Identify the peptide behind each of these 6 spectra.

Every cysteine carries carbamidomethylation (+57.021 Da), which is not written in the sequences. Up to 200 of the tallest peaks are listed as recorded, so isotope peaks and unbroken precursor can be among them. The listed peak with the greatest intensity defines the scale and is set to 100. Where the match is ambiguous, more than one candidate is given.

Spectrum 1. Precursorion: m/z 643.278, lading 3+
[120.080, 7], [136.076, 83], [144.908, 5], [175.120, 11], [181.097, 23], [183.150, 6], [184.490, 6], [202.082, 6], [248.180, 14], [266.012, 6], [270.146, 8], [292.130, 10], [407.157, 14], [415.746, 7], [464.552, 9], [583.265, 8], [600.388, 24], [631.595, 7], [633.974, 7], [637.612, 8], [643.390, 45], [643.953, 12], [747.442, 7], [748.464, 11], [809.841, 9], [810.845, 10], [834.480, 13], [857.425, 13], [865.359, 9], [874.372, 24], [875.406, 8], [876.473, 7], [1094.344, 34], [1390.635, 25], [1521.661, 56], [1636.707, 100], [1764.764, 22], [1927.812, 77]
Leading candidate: YQDMPEYESFAQLLR, carrying a calcium ion in place of two protons (+37.947 Da) at an undetermined site (good, 90%)
Marked peaks: 1636.707: y13; 136.076: immonium Y; 1521.661: y12; 1094.344: b8; 1390.635: y11; 874.372: y14-NH3^2; 600.388: y5; 1764.764: y14; 407.157: b3; 834.480: y7; 175.120: y1; 292.130: b2; 809.841: y13-H2O^2; 637.612: prec-NH3^3; 120.080: immonium F

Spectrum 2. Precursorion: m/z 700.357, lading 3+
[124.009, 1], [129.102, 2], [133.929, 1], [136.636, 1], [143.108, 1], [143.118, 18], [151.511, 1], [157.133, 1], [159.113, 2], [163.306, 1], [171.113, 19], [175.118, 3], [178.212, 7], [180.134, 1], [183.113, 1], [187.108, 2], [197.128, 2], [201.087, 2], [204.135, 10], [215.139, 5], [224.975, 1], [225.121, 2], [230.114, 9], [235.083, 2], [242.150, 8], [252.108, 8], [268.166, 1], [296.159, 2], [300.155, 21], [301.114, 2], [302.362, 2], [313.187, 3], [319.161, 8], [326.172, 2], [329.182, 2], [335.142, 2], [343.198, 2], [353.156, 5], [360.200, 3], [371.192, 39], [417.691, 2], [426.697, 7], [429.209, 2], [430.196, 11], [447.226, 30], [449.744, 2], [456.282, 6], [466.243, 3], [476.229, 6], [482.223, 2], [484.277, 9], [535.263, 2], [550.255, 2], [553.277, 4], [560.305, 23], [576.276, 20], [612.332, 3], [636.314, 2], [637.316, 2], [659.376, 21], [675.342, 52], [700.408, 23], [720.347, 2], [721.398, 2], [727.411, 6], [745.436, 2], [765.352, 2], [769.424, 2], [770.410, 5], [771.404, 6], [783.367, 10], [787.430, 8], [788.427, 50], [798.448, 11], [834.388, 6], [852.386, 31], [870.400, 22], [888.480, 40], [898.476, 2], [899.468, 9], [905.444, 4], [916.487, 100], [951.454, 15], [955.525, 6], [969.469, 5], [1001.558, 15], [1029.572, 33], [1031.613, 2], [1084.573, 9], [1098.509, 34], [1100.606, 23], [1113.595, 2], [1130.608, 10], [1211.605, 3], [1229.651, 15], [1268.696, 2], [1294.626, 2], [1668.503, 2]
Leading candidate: NHTLSTESVEITQVIQN[Deamidated]GK (firm, 99%)
Chemical formula: C88H147N25O34 | Monoisotopic mass: 2098.0542 Da | Cleavages seen: 15 of 18 | Protein match: Nesprin-1-like isoform X1 (LOC113497210, A0A7E5VVT2)
Marked peaks: 888.480: y8; 1098.509: b10; 852.386: b8-H2O; 447.226: y4; 560.305: y5; 870.400: b8; 659.376: y6; 1001.558: y9; 951.454: b9-H2O; 430.196: y4-NH3; 204.135: y2; 783.367: b7; 1130.608: y10; 787.430: y7; 319.161: y3; 252.108: b2; 426.697: b8-H2O^2; 476.229: b9-H2O^2; 770.410: y7-NH3; 969.469: b9; 353.156: b3; 553.277: b5; 466.243: b4; 1211.605: b11; 1113.595: y10-NH3; 329.182: internal TQV; 343.198: internal ITQ; 301.114: internal QN[Deamidated]G; 765.352: b7-H2O; 187.108: y2-NH3; 429.209: y4-H2O; 129.102: y1-H2O; 1294.626: b12-H2O; 335.142: b3-H2O; 636.314: b6-H2O; 535.263: b5-H2O; 235.083: b2-NH3

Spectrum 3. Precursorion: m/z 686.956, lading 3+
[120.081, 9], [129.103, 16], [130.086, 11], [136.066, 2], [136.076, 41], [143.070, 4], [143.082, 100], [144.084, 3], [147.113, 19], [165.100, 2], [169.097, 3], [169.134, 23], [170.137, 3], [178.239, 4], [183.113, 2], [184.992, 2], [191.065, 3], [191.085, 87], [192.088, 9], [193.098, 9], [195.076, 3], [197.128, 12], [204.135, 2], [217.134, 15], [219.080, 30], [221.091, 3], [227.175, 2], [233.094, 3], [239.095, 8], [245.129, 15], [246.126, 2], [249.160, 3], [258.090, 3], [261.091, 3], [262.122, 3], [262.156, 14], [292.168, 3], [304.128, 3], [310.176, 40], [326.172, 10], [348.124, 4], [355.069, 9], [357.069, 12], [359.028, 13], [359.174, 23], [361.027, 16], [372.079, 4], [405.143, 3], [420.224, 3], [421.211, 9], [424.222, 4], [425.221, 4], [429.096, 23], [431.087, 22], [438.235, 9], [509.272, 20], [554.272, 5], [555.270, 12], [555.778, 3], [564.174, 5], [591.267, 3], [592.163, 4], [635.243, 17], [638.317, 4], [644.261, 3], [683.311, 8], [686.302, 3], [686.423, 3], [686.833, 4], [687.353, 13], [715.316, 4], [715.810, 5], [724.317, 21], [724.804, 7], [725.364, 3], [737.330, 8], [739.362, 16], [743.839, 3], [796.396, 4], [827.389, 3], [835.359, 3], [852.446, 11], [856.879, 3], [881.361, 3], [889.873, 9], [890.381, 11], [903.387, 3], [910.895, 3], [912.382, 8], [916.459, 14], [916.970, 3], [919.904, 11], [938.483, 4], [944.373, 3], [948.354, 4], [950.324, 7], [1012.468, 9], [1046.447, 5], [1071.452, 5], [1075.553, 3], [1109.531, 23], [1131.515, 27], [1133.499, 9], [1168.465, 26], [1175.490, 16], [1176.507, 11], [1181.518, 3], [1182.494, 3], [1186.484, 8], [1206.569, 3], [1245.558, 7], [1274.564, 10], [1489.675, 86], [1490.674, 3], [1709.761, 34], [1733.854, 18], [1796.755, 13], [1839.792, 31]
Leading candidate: SMEGYPFNPCLTEAQYK with an aluminium ion in place of three protons (+23.958 Da) (unlocalised) (good, 90%)
Marked peaks: 191.085: a2; 136.076: immonium Y; 310.176: y2; 219.080: b2; 429.096: b4; 1109.531: y9; 359.174: internal PFN; 509.272: y4; 147.113: y1; 129.103: y1-H2O; 739.362: y6; 555.270: y9^2; 130.086: y1-NH3; 852.446: y7; 1012.468: y8; 421.211: y3-NH3; 120.081: immonium F; 438.235: y3; 192.088: a2 M+1; 912.382: y15-NH3^2; 950.324: b8; 564.174: a5; 592.163: b5; 372.079: b3; 638.317: y5; 292.168: y2-H2O; 420.224: y3-H2O

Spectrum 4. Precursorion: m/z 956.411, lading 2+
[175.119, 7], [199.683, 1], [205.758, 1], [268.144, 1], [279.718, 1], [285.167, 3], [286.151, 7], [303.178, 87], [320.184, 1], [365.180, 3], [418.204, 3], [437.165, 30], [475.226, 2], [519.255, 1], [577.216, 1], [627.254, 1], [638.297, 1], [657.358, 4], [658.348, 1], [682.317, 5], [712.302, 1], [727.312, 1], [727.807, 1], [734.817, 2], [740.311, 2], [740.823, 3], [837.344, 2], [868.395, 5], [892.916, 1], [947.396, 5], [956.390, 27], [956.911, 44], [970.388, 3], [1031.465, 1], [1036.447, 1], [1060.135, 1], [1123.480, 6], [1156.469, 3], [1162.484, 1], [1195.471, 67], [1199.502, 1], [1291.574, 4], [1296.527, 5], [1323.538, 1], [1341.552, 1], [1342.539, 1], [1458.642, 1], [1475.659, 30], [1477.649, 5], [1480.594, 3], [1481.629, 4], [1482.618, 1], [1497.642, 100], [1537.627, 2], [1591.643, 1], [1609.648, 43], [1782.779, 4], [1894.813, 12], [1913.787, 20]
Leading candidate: EGIDPSPYYWYTDQR and a sodium ion in place of a proton (+21.982 Da), position not fixed by the fragments (good, 90%)
Marked peaks: 303.178: y2; 1609.648: b13; 1475.659: y11; 437.165: b4; 175.119: y1; 286.151: y2-NH3; 682.317: y5; 868.395: y6; 1782.779: y14; 1291.574: y9; 418.204: y3; 285.167: y2-H2O; 519.255: y4; 1591.643: b13-H2O; 1031.465: y7; 1458.642: y11-NH3

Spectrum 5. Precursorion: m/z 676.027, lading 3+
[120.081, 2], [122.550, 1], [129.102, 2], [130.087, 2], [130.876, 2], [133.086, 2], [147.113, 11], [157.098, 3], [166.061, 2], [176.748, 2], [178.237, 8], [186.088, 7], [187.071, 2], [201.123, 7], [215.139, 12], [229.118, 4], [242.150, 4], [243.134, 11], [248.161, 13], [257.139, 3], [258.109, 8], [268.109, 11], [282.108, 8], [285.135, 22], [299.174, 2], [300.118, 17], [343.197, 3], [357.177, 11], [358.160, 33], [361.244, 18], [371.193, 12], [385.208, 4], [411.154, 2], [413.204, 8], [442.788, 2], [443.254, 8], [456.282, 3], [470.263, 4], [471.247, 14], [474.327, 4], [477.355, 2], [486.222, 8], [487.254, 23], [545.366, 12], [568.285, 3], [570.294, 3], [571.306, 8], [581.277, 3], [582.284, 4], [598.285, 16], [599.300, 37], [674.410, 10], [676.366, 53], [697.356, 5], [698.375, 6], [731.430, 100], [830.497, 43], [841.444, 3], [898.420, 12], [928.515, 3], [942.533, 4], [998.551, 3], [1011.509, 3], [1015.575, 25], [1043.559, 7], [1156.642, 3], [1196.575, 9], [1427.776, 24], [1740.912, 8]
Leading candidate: LEN[Deamidated]LQPSDLGQVGEAIITK (good, 95%)
Chemical formula: C88H148N22O32 | Monoisotopic mass: 2025.0630 Da | Cleavages seen: 14 of 18
Marked peaks: 731.430: y7; 830.497: y8; 599.300: b5; 358.160: b3; 1015.575: y10; 1427.776: y14; 361.244: y3; 300.118: internal PSD; 598.285: internal PSDLGQ; 471.247: b4; 248.161: y2; 371.193: internal GEAI; 898.420: b8; 545.366: y5; 215.139: a2; 243.134: b2; 147.113: y1; 357.177: internal N[Deamidated]LQ; 674.410: y6; 1196.575: b11; 443.254: a4; 486.222: internal EN[Deamidated]LQ; 413.204: internal PSDL; 571.306: a5; 258.109: internal GEA; 282.108: internal PSD-H2O; 186.088: internal GQ; 201.123: internal N[Deamidated]L-CO; 229.118: internal N[Deamidated]L; 582.284: b5-NH3; 242.150: internal LQ; 474.327: y4; 998.551: y10-NH3; 1011.509: b9; 157.098: internal VG; 187.071: internal GE; 130.087: y1-NH3; 299.174: internal LGQ; 129.102: y1-H2O

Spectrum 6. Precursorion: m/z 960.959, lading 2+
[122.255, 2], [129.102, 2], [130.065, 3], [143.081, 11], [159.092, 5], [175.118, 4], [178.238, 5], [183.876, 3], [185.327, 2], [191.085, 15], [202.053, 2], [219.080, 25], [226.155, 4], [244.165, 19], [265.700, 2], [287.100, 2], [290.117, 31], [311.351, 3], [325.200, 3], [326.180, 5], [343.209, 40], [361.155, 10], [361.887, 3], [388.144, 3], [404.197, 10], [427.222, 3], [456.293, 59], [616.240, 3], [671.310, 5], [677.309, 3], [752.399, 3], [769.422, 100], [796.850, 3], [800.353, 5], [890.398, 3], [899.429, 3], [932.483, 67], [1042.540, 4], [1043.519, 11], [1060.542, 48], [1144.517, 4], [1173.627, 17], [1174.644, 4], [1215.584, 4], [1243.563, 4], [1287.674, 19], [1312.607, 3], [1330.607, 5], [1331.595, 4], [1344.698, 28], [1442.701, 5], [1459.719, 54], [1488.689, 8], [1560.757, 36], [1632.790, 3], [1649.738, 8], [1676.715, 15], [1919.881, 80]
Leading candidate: SMAATN[Deamidated]GNIQYPTDIPAR (good, 90%)
Chemical formula: C81H129N23O29S | Monoisotopic mass: 1919.9047 Da | Cleavages seen: 13 of 17 | Protein match: Bumetanide-sensitive sodium-(Potassium)-chloride cotransporter (LOC113503510, A0A7E5WKW8)
Marked peaks: 769.422: y7; 932.483: y8; 456.293: y4; 1459.719: y13; 1060.542: y9; 343.209: y3; 1560.757: y14; 290.117: b3; 1344.698: y12; 219.080: b2; 1287.674: y11; 1173.627: y10; 191.085: a2; 143.081: internal AA; 1043.519: y9-NH3; 361.155: b4; 326.180: y3-NH3; 1442.701: y13-NH3; 1042.540: y9-H2O; 175.118: y1; 752.399: y7-NH3; 616.240: b7-H2O; 388.144: internal TN[Deamidated]GN; 325.200: y3-H2O; 427.222: internal PTDI; 287.100: internal N[Deamidated]GN

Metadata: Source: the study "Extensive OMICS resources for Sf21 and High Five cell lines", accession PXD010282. The study's record names Spodoptera frugiperda and Trichoplusia ni. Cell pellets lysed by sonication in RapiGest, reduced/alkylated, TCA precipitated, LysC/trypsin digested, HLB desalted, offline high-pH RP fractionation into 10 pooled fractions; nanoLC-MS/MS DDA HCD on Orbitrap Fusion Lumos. The protease used was trypsin. Note that fragments of known charge are reported as if singly charged.